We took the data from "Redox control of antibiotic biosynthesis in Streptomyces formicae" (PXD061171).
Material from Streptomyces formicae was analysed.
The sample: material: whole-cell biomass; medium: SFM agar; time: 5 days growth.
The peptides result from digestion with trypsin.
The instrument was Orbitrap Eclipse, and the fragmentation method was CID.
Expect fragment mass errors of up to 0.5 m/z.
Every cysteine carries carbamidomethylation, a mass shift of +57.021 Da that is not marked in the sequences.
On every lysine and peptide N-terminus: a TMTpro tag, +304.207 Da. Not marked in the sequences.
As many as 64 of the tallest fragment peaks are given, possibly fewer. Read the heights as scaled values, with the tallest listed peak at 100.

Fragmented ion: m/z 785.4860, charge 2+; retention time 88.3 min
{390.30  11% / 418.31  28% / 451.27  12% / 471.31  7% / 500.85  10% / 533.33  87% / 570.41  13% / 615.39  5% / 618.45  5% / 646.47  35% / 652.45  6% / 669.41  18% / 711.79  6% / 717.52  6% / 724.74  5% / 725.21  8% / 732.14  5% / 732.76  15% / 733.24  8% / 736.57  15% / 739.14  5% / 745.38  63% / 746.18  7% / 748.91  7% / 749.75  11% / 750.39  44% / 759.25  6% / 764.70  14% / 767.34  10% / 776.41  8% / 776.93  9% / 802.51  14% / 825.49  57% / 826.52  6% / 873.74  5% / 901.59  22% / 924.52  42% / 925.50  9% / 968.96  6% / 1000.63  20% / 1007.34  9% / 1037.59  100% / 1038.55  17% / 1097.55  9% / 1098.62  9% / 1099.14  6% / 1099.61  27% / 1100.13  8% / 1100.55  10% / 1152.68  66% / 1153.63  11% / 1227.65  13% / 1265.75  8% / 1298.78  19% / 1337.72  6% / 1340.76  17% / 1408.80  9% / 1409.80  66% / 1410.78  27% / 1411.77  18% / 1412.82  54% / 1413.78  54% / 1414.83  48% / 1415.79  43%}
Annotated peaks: 390.30 [a1], 418.31 [b1], 471.31 [y4], 533.33 [b2], 570.41 [y5], 618.45 [a3], 646.47 [b3], 652.45 [y6-NH3], 669.41 [y6], 717.52 [a4], 745.38 [b4], 746.18 [b4 isotope], 776.41 [p-H2O 2+], 802.51 [b5], 825.49 [y8], 826.52 [y8 isotope], 901.59 [b6], 924.52 [y9], 925.50 [y9 isotope], 1000.63 [b7], 1037.59 [y10], 1038.55 [y10 isotope], 1099.61 [b8], 1152.68 [y11], 1153.63 [y11 isotope], 1227.65 [b9], 1298.78 [b10]
Matches: {"LDIVGVVVQAPR": "confident"}
Elemental formula: C65[13C]7H125N17[15N]2O19; Theoretical neutral mass: 1568.9575 Da; Error: -0.0 ppm; Backbone bonds with an ion: 10 of 11; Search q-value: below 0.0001; Precursor neutral mass: 1568.957 Da; Order not shown by the fragments: P11-R12